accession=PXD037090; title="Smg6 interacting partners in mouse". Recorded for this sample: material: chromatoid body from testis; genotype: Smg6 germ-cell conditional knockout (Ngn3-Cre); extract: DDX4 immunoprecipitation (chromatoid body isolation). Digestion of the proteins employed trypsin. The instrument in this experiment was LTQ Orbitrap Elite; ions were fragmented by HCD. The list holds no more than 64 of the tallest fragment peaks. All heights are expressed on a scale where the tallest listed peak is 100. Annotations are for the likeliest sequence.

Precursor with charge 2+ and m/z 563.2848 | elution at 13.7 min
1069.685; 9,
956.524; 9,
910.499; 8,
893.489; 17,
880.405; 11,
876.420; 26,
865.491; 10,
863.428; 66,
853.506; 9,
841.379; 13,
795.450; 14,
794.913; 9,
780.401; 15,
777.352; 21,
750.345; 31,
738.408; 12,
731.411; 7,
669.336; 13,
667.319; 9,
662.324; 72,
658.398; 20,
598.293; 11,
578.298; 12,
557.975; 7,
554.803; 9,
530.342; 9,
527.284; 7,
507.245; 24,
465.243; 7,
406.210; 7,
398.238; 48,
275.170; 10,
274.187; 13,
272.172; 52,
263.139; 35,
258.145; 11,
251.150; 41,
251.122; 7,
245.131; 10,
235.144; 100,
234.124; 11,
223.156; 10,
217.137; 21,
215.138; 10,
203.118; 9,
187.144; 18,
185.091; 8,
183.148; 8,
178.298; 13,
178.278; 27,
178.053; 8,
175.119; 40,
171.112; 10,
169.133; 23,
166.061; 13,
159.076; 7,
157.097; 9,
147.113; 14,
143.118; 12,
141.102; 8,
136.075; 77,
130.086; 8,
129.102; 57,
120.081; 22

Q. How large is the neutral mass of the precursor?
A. Mass (neutral) 1124.555 Da, computed as (m/z − 1.00728) × 2.

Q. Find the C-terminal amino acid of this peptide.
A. It is lysine (K).

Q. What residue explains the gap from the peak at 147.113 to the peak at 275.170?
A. The two peaks differ by 128.057; this matches glutamine (Q), residue mass 128.059.

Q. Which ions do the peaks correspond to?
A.
y1-H2O	129.102
y1-NH3	130.086
immonium Y	136.075
y1	147.113
a2	235.144
b2-H2O	245.131
y2-NH3	258.145
b2	263.139
y2	275.170
y3	406.210
y5	578.298
y7	750.345
y8	863.428

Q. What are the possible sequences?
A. {"YVLGDTAMQK": 0.99}
Probably mixed in: LHVDPENFR (2+), giving y1 175.119, b2 251.150, b4 465.243, y5 662.324, y6 777.352, y7 876.420